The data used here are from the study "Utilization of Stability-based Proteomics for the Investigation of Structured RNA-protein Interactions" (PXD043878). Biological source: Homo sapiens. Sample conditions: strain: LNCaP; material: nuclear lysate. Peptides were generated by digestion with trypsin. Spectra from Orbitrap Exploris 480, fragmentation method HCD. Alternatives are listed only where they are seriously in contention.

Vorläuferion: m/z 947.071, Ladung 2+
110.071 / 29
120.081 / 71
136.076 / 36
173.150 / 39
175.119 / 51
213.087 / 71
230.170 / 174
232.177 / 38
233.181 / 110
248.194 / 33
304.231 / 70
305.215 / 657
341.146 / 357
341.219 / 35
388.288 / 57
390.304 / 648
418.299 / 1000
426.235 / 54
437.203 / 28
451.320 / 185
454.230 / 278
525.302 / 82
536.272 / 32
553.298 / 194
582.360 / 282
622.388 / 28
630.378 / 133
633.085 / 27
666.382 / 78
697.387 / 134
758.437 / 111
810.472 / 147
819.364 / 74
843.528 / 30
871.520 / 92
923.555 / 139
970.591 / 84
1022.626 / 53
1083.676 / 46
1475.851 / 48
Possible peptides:
* [TMTpro]-IPDQLVILDMK[TMTpro]	0.99
Modified residues: a TMTpro tag on the N-terminus and a TMTpro tag on K11; Elemental formula: C74[13C]14H151N15[15N]4O23S; Calculated monoisotopic mass: 1892.1302 Da; Backbone bonds with an ion: 9 of 10; Protein: Transmembrane emp24 domain-containing protein 10 (TMED10, P49755); Organism: Homo sapiens; Precursor neutral mass: 1892.127 Da
Assignments:
110.071 / 29 = n/a
120.081 / 71 = n/a
136.076 / 36 = n/a
173.150 / 39 = n/a
175.119 / 51 = n/a
213.087 / 71 = internal-PD
230.170 / 174 = n/a
232.177 / 38 = n/a
233.181 / 110 = n/a
248.194 / 33 = n/a
304.231 / 70 = n/a
305.215 / 657 = intact tag
341.146 / 357 = internal-PDQ
341.219 / 35 = internal-QLV
388.288 / 57 = n/a
390.304 / 648 = a1
418.299 / 1000 = b1
426.235 / 54 = n/a
437.203 / 28 = n/a
451.320 / 185 = y1
454.230 / 278 = internal-PDQL
525.302 / 82 = n/a
536.272 / 32 = n/a
553.298 / 194 = internal-PDQLV
582.360 / 282 = y2
622.388 / 28 = n/a
630.378 / 133 = b3
633.085 / 27 = n/a
666.382 / 78 = internal-PDQLVI
697.387 / 134 = y3
758.437 / 111 = b4
810.472 / 147 = y4
819.364 / 74 = n/a
843.528 / 30 = a5
871.520 / 92 = b5
923.555 / 139 = y5
970.591 / 84 = b6
1022.626 / 53 = y6
1083.676 / 46 = b7
1475.851 / 48 = y10